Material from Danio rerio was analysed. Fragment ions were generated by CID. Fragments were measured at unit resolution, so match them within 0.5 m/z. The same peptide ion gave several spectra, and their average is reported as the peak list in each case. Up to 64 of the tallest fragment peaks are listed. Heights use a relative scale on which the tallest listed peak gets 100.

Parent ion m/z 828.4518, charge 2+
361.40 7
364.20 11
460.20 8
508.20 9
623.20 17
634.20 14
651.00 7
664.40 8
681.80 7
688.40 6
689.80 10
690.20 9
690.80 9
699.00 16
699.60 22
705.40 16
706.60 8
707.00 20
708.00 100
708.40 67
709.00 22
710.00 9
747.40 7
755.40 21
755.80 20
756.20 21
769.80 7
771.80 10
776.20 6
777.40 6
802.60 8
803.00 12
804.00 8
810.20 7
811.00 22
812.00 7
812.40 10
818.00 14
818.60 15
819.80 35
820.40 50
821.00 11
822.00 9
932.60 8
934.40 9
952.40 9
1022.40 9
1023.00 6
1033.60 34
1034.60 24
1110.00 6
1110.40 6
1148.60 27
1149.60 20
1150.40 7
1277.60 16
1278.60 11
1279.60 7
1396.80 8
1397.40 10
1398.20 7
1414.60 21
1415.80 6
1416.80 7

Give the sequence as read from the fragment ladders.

In neutral form, the 2+ precursor at m/z 828.4518 has a mass of 1654.889 Da.

With water plus a proton (19.018) as the starting point, the y ladder from the C-terminus reads:
y? 460.20: +441.18 = a gap, left open
y? 634.20: +174.00 = a gap, perhaps A + C, or S + S
y? 705.40: +71.20 = A
y? 818.60: +113.20 = L/I
y? 932.60: +114.00 = N
y? 1033.60: +101.00 = T
y? 1148.60: +115.00 = D
y? 1277.60: +129.00 = E
y? 1414.60: +137.00 = H
From the last y ion to the intact peptide (MH+): 241.30 = a gap, perhaps K/Q + L/I

Here is the b series, read from the N-terminus and starting from a proton (1.007):
b? 508.20: +507.19 = a gap, left open
b? 623.20: +115.00 = D
b? 1022.40: +399.20 = a gap, left open

Result: <gap 241.30>HEDTNLA<gap 174.00><gap 441.18>, incomplete where a mass is shown. L stands for leucine or isoleucine, which have the same mass.

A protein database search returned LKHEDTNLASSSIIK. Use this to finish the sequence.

LK accounts for the 241.30 gap (calc. 241.179).
SS accounts for the 174.00 gap (calc. 174.064).
SIIK accounts for the 441.18 gap (calc. 441.295).
Peptide mass: 1654.889 Da (calculated).

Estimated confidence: confident
Assignments: 460.20 y4 | 634.20 y6 | 705.40 y7 | 818.60 y8 | 932.60 y9 | 1033.60 y10 | 1148.60 y11 | 1277.60 y12 | 1414.60 y13 | 708.00 y13(2+) | 771.80 y14(2+) | 508.20 b4 | 623.20 b5 | 1022.40 b9 | 755.40 b14(2+) | 688.40 y7-NH3 | 934.40 b8-NH3 | 699.00 b13(2+) or y13-H2O(2+) | 819.80 parent-H2O(2+) | 706.60 y7 isotope | 1034.60 y10 isotope | 1149.60 y11 isotope | 1278.60 y12 isotope